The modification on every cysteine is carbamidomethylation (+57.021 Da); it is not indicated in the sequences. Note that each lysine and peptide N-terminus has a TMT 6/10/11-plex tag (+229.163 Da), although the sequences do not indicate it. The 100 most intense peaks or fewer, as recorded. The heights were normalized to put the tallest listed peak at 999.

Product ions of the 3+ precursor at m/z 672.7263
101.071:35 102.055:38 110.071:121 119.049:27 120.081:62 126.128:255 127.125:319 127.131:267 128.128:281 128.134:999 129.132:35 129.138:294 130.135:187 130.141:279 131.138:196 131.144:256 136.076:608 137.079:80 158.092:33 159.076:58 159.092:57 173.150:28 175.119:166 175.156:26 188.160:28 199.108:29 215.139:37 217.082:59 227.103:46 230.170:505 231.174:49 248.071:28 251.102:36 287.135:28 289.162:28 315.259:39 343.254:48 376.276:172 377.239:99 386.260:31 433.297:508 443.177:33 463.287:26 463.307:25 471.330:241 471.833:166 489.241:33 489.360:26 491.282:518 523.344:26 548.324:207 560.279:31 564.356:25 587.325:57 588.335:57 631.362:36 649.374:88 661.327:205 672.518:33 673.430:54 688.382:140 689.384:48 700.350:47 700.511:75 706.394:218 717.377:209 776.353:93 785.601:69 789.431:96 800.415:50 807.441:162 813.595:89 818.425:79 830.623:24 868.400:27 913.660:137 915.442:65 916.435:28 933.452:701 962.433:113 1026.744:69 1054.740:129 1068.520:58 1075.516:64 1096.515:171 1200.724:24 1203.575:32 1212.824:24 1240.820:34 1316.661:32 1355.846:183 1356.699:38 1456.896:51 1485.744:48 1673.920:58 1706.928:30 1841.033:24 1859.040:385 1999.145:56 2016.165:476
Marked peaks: y1 +R = 175.119; y4 +GQE = 489.241; y5 +A = 560.279; y6 +T = 661.327; y7 +D = 776.353; y8 +W = 962.433; y9 +I = 1075.516; y10 +Q = 1203.575; y11 +L = 1316.661; y12 +K = 1673.920; b1 +I = 343.254; b2 +K = 700.511; b3 +L = 813.595; b4^2 +Q = 471.330; b5 +I = 1054.740; b6 +W = 1240.820; b7 +D = 1355.846; b8 +T = 1456.896; y1-NH3 = 158.092; y2-NH3 = 287.135; a1 = 315.259; a3 = 785.601; a5 = 1026.744; a6 = 1212.824; prec = 2016.165; immonium Q = 101.071; immonium E = 102.055; immonium W = 159.092; whole tag = 230.170; reporter = 126.128; reporter = 127.125; reporter = 127.131; reporter = 128.128; reporter = 128.134; reporter = 129.132; reporter = 129.138; reporter = 130.135; reporter = 130.141; reporter = 131.138; reporter = 131.144; whole tag isotope = 231.174; b4^2 isotope = 471.833
Proposed peptide: IKLQIWDTAGQER
P(correct): 0.80
Other candidates: IKIQLWDTAGQER, 0.10; IKLQLWDTAGQER, 0.10
The sequence fits with Ile and with Leu.
Measured neutral mass: 2015.157 Da

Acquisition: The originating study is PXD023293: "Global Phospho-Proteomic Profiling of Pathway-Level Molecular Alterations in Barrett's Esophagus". The sample under study is from Homo sapiens. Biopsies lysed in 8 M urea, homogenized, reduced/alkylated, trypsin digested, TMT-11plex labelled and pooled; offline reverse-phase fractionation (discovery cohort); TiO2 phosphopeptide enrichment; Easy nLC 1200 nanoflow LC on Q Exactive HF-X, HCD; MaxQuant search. Sample conditions: material: esophageal biopsy; multiplexed: Barrett's esophagus, paired adjacent normal and non-Barrett's control biopsies. Protein cleavage by trypsin. Instrument of acquisition: Q Exactive HF-X. Where isotope peaks gave a fragment's charge, it was converted to its singly charged m/z.